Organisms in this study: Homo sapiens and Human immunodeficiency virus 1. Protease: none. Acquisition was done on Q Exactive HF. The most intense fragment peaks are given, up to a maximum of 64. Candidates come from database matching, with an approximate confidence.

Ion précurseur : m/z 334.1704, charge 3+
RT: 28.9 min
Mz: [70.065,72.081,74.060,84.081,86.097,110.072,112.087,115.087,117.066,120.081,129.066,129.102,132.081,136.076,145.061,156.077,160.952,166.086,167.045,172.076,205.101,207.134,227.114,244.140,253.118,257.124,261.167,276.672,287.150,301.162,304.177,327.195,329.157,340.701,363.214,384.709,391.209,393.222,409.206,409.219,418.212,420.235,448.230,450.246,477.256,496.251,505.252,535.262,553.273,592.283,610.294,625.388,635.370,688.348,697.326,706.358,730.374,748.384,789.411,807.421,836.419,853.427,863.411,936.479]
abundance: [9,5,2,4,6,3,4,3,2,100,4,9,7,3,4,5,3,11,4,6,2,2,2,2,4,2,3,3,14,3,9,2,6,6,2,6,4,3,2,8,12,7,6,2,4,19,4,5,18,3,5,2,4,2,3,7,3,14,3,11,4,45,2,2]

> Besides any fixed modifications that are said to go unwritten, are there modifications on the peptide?
No, none to report.

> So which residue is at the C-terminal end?
Phenylalanine [F].

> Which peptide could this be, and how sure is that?
FRSGGSRSF
Est. probability: 99%

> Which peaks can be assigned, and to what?
y1 166.09, y2 253.12, y3 409.22, y4 496.25, y5 553.27, y6 610.29, y7 697.33, y8 853.43, b2 304.18, b3 391.21, b4 448.23, b5 505.25, b6 592.28, b7 748.38, b8²⁺ 418.21, y5-H2O 535.26, b2-NH3 287.15, b7-H2O 730.37, b8-H2O²⁺ 409.21, a3 363.21, a4 420.24, a5 477.26, int. SG-CO 117.07, int. SG 145.06, int. RS 244.14, int. RSG 301.16, imm(R-NH3) 112.09, imm(F) 120.08

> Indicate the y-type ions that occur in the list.
y1, y2, y3, y4, y5, y6, y7 and y8.